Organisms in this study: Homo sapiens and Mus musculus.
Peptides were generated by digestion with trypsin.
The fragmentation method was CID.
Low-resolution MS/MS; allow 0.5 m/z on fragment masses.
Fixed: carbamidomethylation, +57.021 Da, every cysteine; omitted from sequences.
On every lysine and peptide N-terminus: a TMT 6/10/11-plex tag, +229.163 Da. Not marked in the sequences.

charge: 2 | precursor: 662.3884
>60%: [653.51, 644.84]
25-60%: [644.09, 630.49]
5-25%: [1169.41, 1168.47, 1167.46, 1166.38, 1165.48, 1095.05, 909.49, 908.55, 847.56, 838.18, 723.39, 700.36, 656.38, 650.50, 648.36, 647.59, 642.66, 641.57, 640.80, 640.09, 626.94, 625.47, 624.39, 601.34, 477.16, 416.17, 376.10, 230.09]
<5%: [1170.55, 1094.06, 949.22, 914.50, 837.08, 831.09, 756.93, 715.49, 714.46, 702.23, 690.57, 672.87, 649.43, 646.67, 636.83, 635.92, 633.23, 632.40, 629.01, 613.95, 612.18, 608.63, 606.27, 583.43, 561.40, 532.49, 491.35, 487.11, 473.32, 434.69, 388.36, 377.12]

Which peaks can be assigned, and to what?
376.10 (y1) | 477.16 (y2) | 624.39 (y3) | 723.39 (y4) | 908.55 (y6) | 416.17 (b2) | 601.34 (b4) | 700.36 (b5) | 847.56 (b6) | 606.27 (y3-H2O) | 388.36 (a2) | 653.51 (parent-H2O 2+) | 377.12 (y1 isotope) | 625.47 (y3 isotope)

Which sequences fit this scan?
GEANVFTK
Probability: 99%

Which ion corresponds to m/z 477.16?
m/z 477.16 is due to y2, that is, the last 2 residues (TK), charge 1+.